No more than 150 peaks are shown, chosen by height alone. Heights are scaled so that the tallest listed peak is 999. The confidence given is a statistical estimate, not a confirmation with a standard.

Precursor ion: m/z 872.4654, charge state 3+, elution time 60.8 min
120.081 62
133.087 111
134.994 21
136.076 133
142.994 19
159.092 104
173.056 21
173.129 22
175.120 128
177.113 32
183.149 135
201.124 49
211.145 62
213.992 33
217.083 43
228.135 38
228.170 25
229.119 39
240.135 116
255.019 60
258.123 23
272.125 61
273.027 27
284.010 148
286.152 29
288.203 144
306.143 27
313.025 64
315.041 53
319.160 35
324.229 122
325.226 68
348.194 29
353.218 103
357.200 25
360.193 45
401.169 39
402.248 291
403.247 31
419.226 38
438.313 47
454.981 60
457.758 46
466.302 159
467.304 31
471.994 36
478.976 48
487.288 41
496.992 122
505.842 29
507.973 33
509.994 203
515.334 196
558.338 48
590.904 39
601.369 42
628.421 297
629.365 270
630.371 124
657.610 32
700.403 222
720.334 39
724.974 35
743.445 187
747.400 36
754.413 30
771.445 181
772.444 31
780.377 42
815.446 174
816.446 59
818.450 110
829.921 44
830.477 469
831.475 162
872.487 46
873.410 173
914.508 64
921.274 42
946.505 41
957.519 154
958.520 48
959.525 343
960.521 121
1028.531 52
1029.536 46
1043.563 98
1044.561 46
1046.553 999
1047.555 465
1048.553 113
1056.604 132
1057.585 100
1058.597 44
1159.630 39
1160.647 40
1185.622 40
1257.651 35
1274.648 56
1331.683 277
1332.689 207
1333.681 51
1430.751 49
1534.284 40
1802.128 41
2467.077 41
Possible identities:
1. AAPILYAAWVEVGDISESDLLNLR - very strong
Modified residues: none
Calculated mass: 2614.3643 Da
Precursor mass error: +3.9 ppm
Share of listed intensity explained: 71%
Source protein: Transketolase-like protein 2 (TKTL2, Q9H0I9)
Taxon: Homo sapiens
Residues whose order the peaks leave open: A1-P3
Matched peaks: 175.12 y1 +R, 288.20 y2 +L, 402.25 y3 +N, 515.33 y4 +L, 628.42 y5 +L, 743.45 y6 +D, 830.48 y7 +S, 959.53 y8 +E, 1046.55 y9 +S, 1159.63 y10 +I, 1274.65 y11 +D, 1331.68 y12 +G, 1430.75 y13 +V, 829.92 y15++ +VE, 240.14 b3 +AAP, 353.22 b4 +I, 466.30 b5 +L, 629.37 b6 +Y, 700.40 b7 +A, 771.45 b8 +A, 957.52 b9 +W, 1056.60 b10 +V, 1185.62 b11 +E, 1028.53 y9-H2O, 1257.65 y11-NH3, 325.23 a4, 601.37 a6, 173.06 internal GD, 173.13 internal IS-CO, 183.15 internal PI-CO, 201.12 internal IS, 211.15 internal PI, 217.08 internal SE, 228.14 internal LN, 229.12 internal VE, 258.12 internal AW, 272.13 internal VGD, 306.14 internal YAA, 324.23 internal PIL, 348.19 internal LYA, 401.17 internal EVGD, 136.08 imm(Y), 159.09 imm(W), 467.30 b5 M+1, 630.37 b6 M+1, 772.44 b8 M+1, 831.48 y7 M+1, 958.52 b9 M+1, 960.52 y8 M+1, 1029.54 y9-H2O M+1, 1047.56 y9 M+1, 1048.55 y9 M+2, 1332.69 y12 M+1, 1333.68 y12 M+2

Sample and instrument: Sample organism: Homo sapiens. Which fragmentation method? HCD.